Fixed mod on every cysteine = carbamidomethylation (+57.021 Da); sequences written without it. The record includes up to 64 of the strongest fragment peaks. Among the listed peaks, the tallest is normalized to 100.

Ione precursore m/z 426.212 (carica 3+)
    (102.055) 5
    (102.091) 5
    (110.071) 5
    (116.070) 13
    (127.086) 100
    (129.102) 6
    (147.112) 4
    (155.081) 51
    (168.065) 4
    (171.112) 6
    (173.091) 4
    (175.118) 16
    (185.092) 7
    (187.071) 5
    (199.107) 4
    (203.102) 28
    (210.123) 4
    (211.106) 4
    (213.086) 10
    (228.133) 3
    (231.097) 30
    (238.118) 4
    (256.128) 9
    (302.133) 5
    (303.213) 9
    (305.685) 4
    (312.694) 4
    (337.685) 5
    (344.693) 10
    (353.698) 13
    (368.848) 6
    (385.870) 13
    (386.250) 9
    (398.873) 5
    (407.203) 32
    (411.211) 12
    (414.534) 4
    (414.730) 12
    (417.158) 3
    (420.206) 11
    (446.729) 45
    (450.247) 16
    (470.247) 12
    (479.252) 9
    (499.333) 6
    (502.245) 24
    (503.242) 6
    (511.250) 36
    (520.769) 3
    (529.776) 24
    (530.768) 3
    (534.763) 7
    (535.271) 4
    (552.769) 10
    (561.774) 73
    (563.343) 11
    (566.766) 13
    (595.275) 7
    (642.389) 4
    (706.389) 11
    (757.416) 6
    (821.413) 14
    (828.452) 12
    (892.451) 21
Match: GPTEADE[Methyl]LM[Oxidation]KR [fairly high, 85%]
Formula: C52H89N15O20S; Calculated mass: 1275.6129 Da; Share of listed intensity explained: 81%; Bonds covered: 9 of 10; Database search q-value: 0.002; Precursor neutral mass: 1275.614 Da; Stretches of unproven order: E7-L8
Fragment annotation: imm. E 102.06, a(2) 127.09, b(2) 155.08, PT-28 internal 171.11, y(1) 175.12, AD internal 187.07, PT internal 199.11, TE-28 internal 203.10, TE-18 internal 213.09, a(3) 228.13, TE internal 231.10, b(3)-18 238.12, b(3) 256.13, TEA internal 302.13, y(2) 303.21, y(5)-18(2+) 344.69, y(5)(2+) 353.70, y(3)-64 386.25, y(10)(3+) 407.20, y(6)(2+) 411.21, y(7)-64(2+) 414.73, TEAD internal 417.16, p-18(3+) 420.21, y(7)(2+) 446.73, y(3) 450.25, y(8)-64(2+) 479.25, y(4)-64 499.33, y(8)-18(2+) 502.25, y(8)(2+) 511.25, y(9)-64(2+) 529.78, y(9)-18(2+) 552.77, y(9)(2+) 561.77, y(5)-64 642.39, y(5) 706.39, y(6)-64 757.42, y(6) 821.41, y(7)-64 828.45, y(7) 892.45

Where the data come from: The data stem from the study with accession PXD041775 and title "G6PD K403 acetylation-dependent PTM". Derived from Homo sapiens. Sample conditions: strain: HEK293T; material: immunoprecipitated Flag-tagged G6PD (gel band); extract: anti-Flag immunoprecipitation, in-gel tryptic digest. Protease for the digest: trypsin. MS2 spectra: HCD, acquired on Q Exactive.